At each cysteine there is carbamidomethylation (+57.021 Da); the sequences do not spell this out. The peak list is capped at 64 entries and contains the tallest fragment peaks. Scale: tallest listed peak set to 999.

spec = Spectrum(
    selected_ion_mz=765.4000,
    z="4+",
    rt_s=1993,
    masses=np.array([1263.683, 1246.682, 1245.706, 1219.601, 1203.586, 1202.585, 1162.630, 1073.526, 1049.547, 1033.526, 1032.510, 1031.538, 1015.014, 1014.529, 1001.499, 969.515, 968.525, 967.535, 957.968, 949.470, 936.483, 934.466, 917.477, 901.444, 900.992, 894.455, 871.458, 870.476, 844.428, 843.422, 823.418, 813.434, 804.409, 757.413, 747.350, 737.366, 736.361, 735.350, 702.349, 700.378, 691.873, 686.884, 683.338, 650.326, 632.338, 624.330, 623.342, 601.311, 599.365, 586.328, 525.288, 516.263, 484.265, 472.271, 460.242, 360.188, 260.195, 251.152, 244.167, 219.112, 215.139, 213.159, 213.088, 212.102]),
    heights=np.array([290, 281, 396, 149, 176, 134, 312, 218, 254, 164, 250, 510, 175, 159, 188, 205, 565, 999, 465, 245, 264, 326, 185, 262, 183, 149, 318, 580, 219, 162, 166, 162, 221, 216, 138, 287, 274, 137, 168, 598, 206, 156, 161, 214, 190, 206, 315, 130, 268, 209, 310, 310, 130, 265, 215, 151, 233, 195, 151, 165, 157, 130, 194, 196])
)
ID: HLDRVDSILLTHIGDDNLPGINSM(+15.99)LQR
Est. probability: 0.90
Not ruled out: nothing close
Elemental formula: C130H216N40O43S
Error: +1.4 ppm
Intensity explained: 46%
Bonds covered: 13 of 26
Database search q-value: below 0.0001
From protein: Microtubule-associated protein 1B (Map1b, P14873)
Location: 300-326
Species: Mus musculus
Neutral mass: 3057.571 Da
Order not shown by the fragments: H1-L2, D3-V5, H12-I13, G14-N17, G20-N22, S23-R27
Fragment ions:
ion	m/z
b2	251.15
b8-NH3^2	460.24
y9-CH4SO^2	484.27
y9^2	516.26
b9^2	525.29
y5-CH4SO	586.33
b11-H2O^2	623.34
b11^2	632.34
y5	650.33
b12-H2O^2	691.87
b6	736.36
y6-NH3	747.35
b13^2	757.41
b7	823.42
y8-CH4SO	870.48
y8	934.47
b8	936.48
b17-NH3^2	949.47
b17^2	957.97
b18^2	1014.53
y9	1031.54
b9	1049.55
b10	1162.63
y22^2	1219.60
b11-H2O	1245.71
b11-NH3	1246.68
b11	1263.68

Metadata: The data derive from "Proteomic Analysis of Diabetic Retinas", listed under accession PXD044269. Species sampled: Mus musculus. The study asks how diabetes changes the retinal proteome and O-glycoproteome in mice. Retinas from streptozotocin-induced diabetic and vehicle-treated control mice were taken 12 weeks after injection and analysed by global GeLC-MS/MS proteomics, with a separate O-glycan enriched workflow. Sample details: strain: C57BL/6J; material: retina; extract: global proteome (no glycan enrichment). Proteins were cut into peptides with trypsin. Which instrument and fragmentation? LTQ Orbitrap Velos and HCD.